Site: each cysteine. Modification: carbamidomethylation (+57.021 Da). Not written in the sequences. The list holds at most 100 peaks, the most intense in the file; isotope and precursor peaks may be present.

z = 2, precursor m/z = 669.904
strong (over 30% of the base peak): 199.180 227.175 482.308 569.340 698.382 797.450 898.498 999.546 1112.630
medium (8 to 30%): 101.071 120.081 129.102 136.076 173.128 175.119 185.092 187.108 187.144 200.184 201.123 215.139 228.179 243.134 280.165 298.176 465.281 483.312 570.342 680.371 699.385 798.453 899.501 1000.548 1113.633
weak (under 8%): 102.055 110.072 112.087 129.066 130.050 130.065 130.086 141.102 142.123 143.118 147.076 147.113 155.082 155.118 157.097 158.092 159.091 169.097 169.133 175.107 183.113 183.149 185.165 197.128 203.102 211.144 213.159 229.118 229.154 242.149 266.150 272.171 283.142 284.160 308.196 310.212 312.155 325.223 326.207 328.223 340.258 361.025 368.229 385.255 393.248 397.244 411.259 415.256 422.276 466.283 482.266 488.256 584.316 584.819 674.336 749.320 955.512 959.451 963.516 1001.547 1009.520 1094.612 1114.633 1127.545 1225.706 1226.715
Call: ILLTTVESPPLR
Assignment confidence: almost certain
Alternatives: none found
Modifications: none
Share of listed intensity explained: 75%
Bonds covered: 10 of 11
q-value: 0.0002
Observed mass: 1337.793 Da
Matched peaks: 199.180: a2+, 227.175: b2+, 999.546: y9+, 569.340: y5+, 698.382: y6+, 898.498: y8+, 1112.630: y10+, 482.308: y4+, 797.450: y7+, 1000.548: y9+ iso1, 1113.633: y10+ iso1, 465.281: y4-NH3+, 175.119: y1+, 899.501: y8+ iso1, 215.139: int. LT, 699.385: y6+ iso1, 173.128: int. TV-CO, 201.123: int. TV, 798.453: y7+ iso1, 200.184: a2+ iso1, 185.092: int. SP, 187.144: int. LT-CO, 570.342: y5+ iso1, 228.179: b2+ iso1, 680.371: y6-H2O+, 483.312: y4+ iso1, 310.212: int. LLT-H2O, 328.223: int. LLT, 340.258: b3+, 197.128: int. LT-H2O, 229.118: int. VE, 183.149: int. PL-CO, 183.113: int. TV-H2O, 102.055: imm(E), 203.102: int. TT, 1094.612: y10-H2O+, 368.229: y3-NH3+, 157.097: int. SP-CO, 1225.706: y11+, 466.283: y4-NH3+ iso1, 1114.633: y10+ iso2, 211.144: int. PL, 385.255: y3+, 1001.547: y9+ iso2, 158.092: y1-NH3+, 112.087: imm(R-NH3), 175.107: int. TT-CO, 1226.715: y11+ iso1, 308.196: int. PPL, 415.256: int. LTTV

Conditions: Sample organism: Synechococcus elongatus PCC 7942 = FACHB-805. Conditions of this sample: strain: PCC 7942; material: isolated thylakoid membranes; genotype: wild type; medium: BG11; treatment: growth light (40 µmol photons m-2 s-1); time: 14 days. Proteins were digested with trypsin. Instrument used: Q Exactive.